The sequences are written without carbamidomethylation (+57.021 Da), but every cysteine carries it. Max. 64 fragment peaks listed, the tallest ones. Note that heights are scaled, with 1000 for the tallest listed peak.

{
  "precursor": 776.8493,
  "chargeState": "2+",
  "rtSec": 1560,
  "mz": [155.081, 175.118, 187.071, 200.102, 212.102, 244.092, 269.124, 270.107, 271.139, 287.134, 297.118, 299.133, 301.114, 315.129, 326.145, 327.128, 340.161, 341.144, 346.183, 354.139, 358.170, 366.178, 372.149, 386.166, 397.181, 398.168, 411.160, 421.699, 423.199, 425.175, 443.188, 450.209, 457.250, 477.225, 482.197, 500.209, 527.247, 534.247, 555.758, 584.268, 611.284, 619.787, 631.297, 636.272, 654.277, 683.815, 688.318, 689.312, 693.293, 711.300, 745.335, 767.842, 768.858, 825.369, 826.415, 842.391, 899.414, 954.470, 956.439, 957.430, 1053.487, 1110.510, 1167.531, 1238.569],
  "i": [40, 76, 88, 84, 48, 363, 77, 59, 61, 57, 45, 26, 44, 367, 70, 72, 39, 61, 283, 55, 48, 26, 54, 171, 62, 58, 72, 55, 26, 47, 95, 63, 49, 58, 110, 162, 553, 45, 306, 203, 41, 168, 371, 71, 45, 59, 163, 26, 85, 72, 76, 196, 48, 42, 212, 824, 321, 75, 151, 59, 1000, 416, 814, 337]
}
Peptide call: DAGAAGGPGGPGGPGMGNR, probability 0.99
PTMs: none; Precursor error: -0.5 ppm; Explained intensity: 88%; Source protein: Small ribosomal subunit protein uS5 (RPS2, P15880); Position in protein: 4-22; Residues whose order the peaks leave open: D1-A2, G17-N18
Fragment matches:
175.118: y1 +R
346.183: y3 +GN
477.225: y4 +M
534.247: y5 +G
631.297: y6 +P
688.318: y7 +G
745.335: y8 +G
842.391: y9 +P
421.699: y9 2+
899.414: y10 +G
450.209: y10 2+
956.439: y11 +G
1053.487: y12 +P
527.247: y12 2+
1110.510: y13 +G
555.758: y13 2+
1167.531: y14 +G
584.268: y14 2+
1238.569: y15 +A
619.787: y15 2+
683.815: y17 2+ +GA
187.071: b2 +DA
244.092: b3 +G
315.129: b4 +A
386.166: b5 +A
443.188: b6 +G
500.209: b7 +G
654.277: b9 +PG
711.300: b10 +G
825.369: y9-NH3
297.118: b4-H2O
425.175: b6-H2O
482.197: b7-H2O
636.272: b9-H2O
693.293: b10-H2O
287.134: a4
358.170: a5
767.842: precursor-H2O 2+
155.081: internal GP
200.102: internal AGA
212.102: internal GGP
269.124: internal GGPG
271.139: internal AGAA
366.178: internal PGGPG
423.199: internal PGGPGG

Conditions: The biological source of the sample is Homo sapiens. Note that fragmentation was by HCD.